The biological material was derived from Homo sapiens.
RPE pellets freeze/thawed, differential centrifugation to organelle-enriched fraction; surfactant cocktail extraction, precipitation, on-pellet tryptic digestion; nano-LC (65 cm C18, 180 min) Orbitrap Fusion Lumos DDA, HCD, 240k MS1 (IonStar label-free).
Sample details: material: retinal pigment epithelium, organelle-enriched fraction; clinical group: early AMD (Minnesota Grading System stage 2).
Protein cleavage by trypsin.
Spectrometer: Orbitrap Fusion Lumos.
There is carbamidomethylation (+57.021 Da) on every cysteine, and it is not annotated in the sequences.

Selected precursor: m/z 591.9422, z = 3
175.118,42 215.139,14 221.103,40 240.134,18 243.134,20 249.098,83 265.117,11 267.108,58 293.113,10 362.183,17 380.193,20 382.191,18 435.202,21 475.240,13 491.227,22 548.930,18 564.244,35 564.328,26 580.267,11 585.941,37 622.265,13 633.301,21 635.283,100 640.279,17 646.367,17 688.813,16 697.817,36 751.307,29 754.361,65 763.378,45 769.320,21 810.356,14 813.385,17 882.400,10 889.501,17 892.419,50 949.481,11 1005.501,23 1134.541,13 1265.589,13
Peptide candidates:
  EHLEMELEKAEMER | 99%
Modified residues: none
Chemical formula: C73H120N20O27S2
Error: -1.4 ppm
Intensity explained: 81%
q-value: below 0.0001
Measured neutral mass: 1772.805 Da
Peak labels: 175.118 y1 | 215.139 LE-CO internal | 243.134 LE internal | 249.098 b2-H2O | 267.108 b2 | 362.183 b3-H2O | 380.193 b3 | 382.191 y6++ | 435.202 y3 | 491.227 b4-H2O | 548.930 y13+++ | 564.244 y4 | 585.941 parent-H2O+++ | 622.265 b5-H2O | 633.301 y10++ | 635.283 y5 | 640.279 b5 | 688.813 y11-H2O++ | 697.817 y11++ | 751.307 b6-H2O | 754.361 y12++ | 763.378 y6 | 769.320 b6 | 882.400 b7 | 892.419 y7 | 1005.501 y8 | 1134.541 y9 | 1265.589 y10